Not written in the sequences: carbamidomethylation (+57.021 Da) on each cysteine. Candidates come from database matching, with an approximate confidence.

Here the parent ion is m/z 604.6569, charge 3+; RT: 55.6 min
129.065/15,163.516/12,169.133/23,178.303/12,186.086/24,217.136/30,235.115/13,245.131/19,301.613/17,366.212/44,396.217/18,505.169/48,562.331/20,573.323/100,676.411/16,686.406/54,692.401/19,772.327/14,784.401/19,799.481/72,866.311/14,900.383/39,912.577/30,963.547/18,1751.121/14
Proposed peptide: CSEGAPLGQLILPESLK (confidence 0.90)
Mods: only the fixed ones
Calculated monoisotopic mass: 1810.9499 Da
Backbone bonds with an ion: 5 of 16
Protein match: Protein transport protein Sec24C (sec-24.1, Q19371)
Location: 915-931
Protein's organism: Caenorhabditis elegans
Observed mass: 1810.949 Da
Order not shown by the fragments: C1-A5, P6-G8, P13-K17
Peaks accounted for:
y5: 573.323
y6: 686.406
b5: 505.169
b9: 900.383
y8: 912.577
internal-GQ: 186.086
internal-GA: 129.065
b8: 772.327

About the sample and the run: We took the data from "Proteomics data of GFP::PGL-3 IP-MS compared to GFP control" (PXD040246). The sample was prepared from Caenorhabditis elegans. Recorded for this sample: material: embryos; treatment: heat stress (26 °C); extract: GFP-Trap immunoprecipitation. Protease for the digest: trypsin. The fragmentation method was HCD, and the measurements were made on Orbitrap Exploris 480.